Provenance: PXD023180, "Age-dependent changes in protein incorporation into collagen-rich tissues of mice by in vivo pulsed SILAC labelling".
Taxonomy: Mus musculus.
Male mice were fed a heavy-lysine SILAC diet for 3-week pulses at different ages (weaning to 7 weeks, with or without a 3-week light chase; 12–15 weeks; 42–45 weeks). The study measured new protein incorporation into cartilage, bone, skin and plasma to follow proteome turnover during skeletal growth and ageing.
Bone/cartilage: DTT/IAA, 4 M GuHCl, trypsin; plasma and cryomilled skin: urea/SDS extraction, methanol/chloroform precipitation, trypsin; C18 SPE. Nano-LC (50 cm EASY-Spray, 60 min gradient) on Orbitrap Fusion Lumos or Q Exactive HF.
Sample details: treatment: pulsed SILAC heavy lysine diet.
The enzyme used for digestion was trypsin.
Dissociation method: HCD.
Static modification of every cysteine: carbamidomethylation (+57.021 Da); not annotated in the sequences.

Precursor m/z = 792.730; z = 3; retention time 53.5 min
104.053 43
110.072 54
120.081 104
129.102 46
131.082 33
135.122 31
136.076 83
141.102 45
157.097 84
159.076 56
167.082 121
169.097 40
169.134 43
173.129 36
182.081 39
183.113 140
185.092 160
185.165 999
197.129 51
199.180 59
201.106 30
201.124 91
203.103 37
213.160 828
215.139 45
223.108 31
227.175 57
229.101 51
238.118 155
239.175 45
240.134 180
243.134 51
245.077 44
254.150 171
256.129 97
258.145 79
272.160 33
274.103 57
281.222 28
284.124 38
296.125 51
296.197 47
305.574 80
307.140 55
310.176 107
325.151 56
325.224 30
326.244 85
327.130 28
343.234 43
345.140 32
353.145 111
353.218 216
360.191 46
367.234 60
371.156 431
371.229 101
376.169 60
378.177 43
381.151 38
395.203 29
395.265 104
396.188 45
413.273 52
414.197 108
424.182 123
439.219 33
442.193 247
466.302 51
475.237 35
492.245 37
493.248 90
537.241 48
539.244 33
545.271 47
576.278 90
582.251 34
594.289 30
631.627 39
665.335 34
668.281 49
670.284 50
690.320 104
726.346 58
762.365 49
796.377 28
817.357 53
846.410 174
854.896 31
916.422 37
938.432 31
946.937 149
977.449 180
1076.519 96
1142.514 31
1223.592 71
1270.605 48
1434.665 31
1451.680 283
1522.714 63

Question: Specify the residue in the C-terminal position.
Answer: Tyrosine, symbol Y.

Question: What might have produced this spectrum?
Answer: VIISAPSADAPMFVMGVNHEKY
Estimated probability: 99%
Runners-up: none

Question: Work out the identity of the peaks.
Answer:
- a2, 185.165
- b2, 213.160
- internal PSAD, 371.156
- y12, 1451.680
- internal PSADA, 442.193
- y8, 977.449
- internal EK-H2O, 240.134
- y7, 846.410
- internal ISA-H2O, 254.150
- internal PS, 185.092
- internal SAP-H2O, 238.118
- y17(2+), 946.937
- internal IS-H2O, 183.113
- internal PS-H2O, 167.082
- y2, 310.176
- immonium F, 120.081
- b4-H2O, 395.265
- y5, 690.320
- internal SAP, 256.129
- y9, 1076.519
- internal IS, 201.124
- y4, 576.278
- b3, 326.244
- internal GV, 157.097
- immonium Y, 136.076
- internal EK, 258.145
- y10, 1223.592
- y13, 1522.714
- internal PMF, 376.169
- internal II-CO, 199.180
- y12(2+), 726.346
- internal SAD, 274.103
- internal II, 227.175
- internal SA, 159.076
- immonium H, 110.072
- b4, 413.273
- b5-H2O, 466.302
- internal PM, 229.101
- internal GV-CO, 129.102
- internal AP-CO, 141.102
- immonium M, 104.053
- internal AP, 169.097
- y1, 182.081
- internal DAP, 284.124
- internal NHE, 381.151
- internal IS-CO, 173.129
- internal PMFV, 475.237
- internal SA-CO, 131.082
- internal ISA, 272.160
- internal PSADAP, 539.244
- y3, 439.219
- internal SADA, 345.140
- y17-NH3(2+), 938.432
- y15(2+), 854.896
- y12-NH3, 1434.665
- internal PM-CO, 201.106
- internal HEK, 395.203

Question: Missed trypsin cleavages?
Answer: n = 1; after K21.